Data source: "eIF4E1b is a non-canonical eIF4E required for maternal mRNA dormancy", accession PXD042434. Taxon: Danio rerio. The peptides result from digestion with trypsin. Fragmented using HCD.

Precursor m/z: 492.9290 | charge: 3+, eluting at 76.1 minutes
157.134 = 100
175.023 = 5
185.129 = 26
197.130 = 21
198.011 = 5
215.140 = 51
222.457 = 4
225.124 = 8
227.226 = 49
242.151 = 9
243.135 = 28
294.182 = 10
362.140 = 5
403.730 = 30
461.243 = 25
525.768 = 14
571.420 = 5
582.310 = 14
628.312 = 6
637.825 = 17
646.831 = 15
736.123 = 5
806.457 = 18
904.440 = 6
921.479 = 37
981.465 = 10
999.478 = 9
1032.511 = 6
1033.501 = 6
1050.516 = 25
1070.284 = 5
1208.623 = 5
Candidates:
#1 ALELEN(deam)DRLQFK [0.99]
Monoisotopic mass: 1475.7620 Da; Explained intensity: 76%; Bond coverage: 6 of 11; Protein match: Lamin-B2 (lmnb2, B3DFN3); Protein positions: 46-57; Observed mass: 1475.765 Da; Order not shown by the fragments: A1-L2, D7-Q10, F11-K12
Peak annotations: 157.134 a2 | 185.129 b2 | 215.140 int(LE-CO) | 225.124 int(LE-H2O) | 242.151 int(LQ) | 243.135 int(LE) | 294.182 y2 | 403.730 y6++ | 461.243 y7++ | 525.768 y8++ | 582.310 y9++ | 637.825 y10-H2O++ | 646.831 y10++ | 806.457 y6 | 921.479 y7 | 1032.511 y8-H2O | 1033.501 y8-NH3 | 1050.516 y8